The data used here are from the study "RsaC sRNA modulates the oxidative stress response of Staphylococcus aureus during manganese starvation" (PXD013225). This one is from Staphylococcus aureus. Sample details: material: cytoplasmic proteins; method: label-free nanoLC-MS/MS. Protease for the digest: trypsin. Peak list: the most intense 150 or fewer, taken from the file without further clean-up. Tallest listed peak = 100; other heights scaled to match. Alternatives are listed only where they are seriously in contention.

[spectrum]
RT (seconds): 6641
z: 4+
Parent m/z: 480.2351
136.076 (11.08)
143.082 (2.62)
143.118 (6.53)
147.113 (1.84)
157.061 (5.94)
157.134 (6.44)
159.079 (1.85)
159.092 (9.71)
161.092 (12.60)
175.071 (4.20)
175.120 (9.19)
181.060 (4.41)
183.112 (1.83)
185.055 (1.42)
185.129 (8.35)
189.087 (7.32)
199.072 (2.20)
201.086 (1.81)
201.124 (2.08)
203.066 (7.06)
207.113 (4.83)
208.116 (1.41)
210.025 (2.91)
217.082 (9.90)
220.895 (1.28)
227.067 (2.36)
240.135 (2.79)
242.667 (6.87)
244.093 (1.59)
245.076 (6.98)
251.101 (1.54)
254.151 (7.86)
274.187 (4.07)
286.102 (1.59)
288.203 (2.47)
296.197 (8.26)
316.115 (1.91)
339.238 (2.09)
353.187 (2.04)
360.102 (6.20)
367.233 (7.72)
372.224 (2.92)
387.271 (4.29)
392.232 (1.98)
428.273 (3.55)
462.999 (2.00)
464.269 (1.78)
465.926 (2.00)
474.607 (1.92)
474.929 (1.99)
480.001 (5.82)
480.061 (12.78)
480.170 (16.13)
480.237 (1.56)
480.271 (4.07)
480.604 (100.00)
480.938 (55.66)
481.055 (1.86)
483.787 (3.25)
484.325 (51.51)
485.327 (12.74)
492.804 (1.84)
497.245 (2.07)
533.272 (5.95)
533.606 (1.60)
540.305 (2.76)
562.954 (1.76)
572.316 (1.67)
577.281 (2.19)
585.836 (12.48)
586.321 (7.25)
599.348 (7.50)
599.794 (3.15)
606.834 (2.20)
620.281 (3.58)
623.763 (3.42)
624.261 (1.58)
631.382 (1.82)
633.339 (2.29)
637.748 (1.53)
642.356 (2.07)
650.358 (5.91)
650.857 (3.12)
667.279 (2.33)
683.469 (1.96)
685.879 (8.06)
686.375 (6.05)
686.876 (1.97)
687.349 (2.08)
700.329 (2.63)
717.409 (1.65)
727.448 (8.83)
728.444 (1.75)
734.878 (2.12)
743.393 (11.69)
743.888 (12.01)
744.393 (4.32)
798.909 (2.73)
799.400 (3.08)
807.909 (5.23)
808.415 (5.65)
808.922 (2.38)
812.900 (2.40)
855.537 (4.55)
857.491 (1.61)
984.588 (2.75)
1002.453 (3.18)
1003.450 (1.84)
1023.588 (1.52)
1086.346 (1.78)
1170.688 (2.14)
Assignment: TSDEDAEWEKKDPLVR
Est. probability: 99%
Precursor error: -0.2 ppm
Backbone bonds with an ion: 14 of 15
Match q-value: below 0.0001
Source protein: Pyruvate dehydrogenase E1 component subunit alpha (pdhA, P60089)
Protein's organism: Staphylococcus aureus
Observed mass: 1916.911 Da
Residues the ladder does not order: T1-S2
What each peak is: 484.325 (y(4)); 485.327 (y(4) isotope); 161.092 (a(2)); 585.836 (y(9) 2+); 743.393 (y(12) 2+); 217.082 (int(DE-CO)); 159.092 (immonium W); 175.120 (y(1)); 727.448 (y(6)); 685.879 (y(11) 2+); 599.348 (y(5)); 189.087 (b(2)); 203.066 (int(SD)); 245.076 (int(DE)); 242.667 (y(4) 2+); 360.102 (int(DED)); 686.375 (y(11) 2+ isotope); 650.358 (y(10) 2+); 808.415 (y(13) 2+ isotope); 807.909 (y(13) 2+); 855.537 (y(7)); 387.271 (y(3)); 175.071 (int(SD-CO)); 274.187 (y(2)); 428.273 (y(7) 2+); 483.787 (y(8)-H2O 2+); 650.857 (y(10) 2+ isotope); 799.400 (y(13)-NH3 2+); 372.224 (int(KKD)); 984.588 (y(8)); 798.909 (y(13)-H2O 2+); 808.922 (y(13) 2+ 2nd isotope); 227.067 (int(DE-H2O)); 577.281 (y(14) 3+); 734.878 (y(12)-NH3 2+); 686.876 (y(11) 2+ 2nd isotope); 316.115 (int(EDA)); 492.804 (y(8) 2+); 201.086 (int(AE)); 572.316 (int(WEKK)); 286.102 (b(3)-H2O); 480.237 (parent 4+); 185.055 (int(SD-H2O))